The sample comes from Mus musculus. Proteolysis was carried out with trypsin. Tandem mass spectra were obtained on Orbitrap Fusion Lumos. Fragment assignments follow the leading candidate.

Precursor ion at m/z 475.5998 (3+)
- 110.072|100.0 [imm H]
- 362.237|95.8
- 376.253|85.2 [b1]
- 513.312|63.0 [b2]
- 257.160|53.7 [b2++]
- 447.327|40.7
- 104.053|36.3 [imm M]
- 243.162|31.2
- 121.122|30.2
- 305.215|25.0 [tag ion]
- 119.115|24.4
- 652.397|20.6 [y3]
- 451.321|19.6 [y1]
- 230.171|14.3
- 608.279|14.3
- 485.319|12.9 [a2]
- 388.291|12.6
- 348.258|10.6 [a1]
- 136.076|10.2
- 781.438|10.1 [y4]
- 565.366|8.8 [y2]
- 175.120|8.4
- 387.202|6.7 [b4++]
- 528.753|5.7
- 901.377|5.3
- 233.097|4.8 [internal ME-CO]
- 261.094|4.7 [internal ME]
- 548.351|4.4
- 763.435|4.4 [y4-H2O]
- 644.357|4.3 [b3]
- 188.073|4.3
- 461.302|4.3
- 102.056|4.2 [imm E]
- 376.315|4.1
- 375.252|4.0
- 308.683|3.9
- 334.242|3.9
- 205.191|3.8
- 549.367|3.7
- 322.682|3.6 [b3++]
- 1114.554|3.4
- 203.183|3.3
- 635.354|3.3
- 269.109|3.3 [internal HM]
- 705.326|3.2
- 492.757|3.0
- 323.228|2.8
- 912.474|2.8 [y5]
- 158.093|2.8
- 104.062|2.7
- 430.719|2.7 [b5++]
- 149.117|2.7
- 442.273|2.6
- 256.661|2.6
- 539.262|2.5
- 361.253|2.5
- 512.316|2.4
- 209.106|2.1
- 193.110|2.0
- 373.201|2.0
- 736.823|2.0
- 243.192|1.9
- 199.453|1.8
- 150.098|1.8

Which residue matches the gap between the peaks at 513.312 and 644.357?
The distance between the peaks is 131.045, which fits the residue mass of methionine (M), 131.040.

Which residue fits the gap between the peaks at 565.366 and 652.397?
Observed difference: 87.031. Matching residue: serine (S). Residue mass: 87.032.

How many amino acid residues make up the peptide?
7 residues in total.

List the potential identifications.
[TMTpro]-AHMESNK[TMTpro]
How sure: confident

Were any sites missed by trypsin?
No.

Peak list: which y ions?
y1, y2, y3, y4 and y5.

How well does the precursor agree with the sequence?
Error +2.6 ppm vs. calculated m/z 475.5986.